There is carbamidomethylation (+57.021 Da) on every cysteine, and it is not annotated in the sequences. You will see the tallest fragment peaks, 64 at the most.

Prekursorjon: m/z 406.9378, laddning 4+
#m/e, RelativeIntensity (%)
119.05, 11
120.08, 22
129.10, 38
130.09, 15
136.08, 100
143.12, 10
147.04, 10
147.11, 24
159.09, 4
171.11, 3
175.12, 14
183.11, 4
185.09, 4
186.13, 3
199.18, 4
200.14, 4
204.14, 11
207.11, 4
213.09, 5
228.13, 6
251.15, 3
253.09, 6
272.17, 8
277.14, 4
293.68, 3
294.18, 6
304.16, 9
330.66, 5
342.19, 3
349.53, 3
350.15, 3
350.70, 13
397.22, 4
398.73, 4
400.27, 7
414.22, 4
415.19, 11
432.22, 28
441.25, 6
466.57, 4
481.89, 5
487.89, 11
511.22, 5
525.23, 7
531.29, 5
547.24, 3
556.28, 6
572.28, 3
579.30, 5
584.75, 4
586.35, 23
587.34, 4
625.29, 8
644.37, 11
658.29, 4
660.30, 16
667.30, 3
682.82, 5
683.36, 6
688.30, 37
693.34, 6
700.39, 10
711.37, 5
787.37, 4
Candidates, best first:
1. YPDHM[Dioxidation]KQHDFFK [85%]
Elemental formula: C74H101N19O21S; Theoretical neutral mass: 1623.7140 Da; Precursor error: +5.0 ppm; Bonds covered: 8 of 11; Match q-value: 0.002; Taxon: Aequorea victoria; Precursor neutral mass: 1623.722 Da; Order taken from the database: H4-Q7
Fragment annotation:
147.11,y1
294.18,y2
441.25,y3
556.28,y4
693.34,y5
625.29,y9++
682.82,y10++
487.89,y11+++
129.10,y1-H2O
130.09,y1-NH3
350.15,int. PDH
120.08,Imm-F
136.08,Imm-Y

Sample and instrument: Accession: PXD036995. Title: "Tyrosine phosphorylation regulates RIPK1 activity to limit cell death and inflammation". The sample material stems from Homo sapiens. Experimental condition: strain: HEK293T; material: cells; genotype: overexpression of Flag-tagged human RIPK1; treatment: anti-Flag pull-down of Flag-RIPK1; extract: anti-Flag immunoprecipitate, in-gel tryptic digest. The digestion used trypsin. Run on Orbitrap Fusion, fragmented with HCD.